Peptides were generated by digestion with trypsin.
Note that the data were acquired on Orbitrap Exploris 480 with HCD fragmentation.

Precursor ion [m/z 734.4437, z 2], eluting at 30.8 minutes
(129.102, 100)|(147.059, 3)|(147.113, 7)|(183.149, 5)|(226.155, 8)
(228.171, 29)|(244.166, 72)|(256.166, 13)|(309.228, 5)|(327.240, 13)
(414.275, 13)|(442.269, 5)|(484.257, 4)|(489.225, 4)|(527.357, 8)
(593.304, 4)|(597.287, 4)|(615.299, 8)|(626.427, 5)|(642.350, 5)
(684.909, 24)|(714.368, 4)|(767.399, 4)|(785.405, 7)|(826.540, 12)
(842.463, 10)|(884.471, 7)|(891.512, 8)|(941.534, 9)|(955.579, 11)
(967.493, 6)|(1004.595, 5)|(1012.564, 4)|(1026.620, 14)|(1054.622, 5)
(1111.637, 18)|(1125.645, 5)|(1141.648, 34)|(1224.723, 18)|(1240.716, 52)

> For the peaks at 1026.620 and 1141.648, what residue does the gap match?
Gap 115.028: aspartate (D), residue mass 115.027.

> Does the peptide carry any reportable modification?
No reportable modification.

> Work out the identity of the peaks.
129.102 y1-H2O
147.113 y1
226.155 y2-H2O
228.171 b2
244.166 y2
309.228 b3-H2O
327.240 b3
414.275 y4
442.269 b4
527.357 y5
626.427 y6
642.350 b6
684.909 y13^2
826.540 y8
842.463 b8
941.534 b9
955.579 y9
1026.620 y10
1054.622 b10
1111.637 b11
1141.648 y11
1224.723 b12
1240.716 y12

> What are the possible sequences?
#1 VKVDAESIVIGIPK: 0.99

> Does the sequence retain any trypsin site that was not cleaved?
The number of missed sites is 1: after K2.

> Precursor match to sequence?
Expected m/z 734.4427; deviation +1.4 ppm.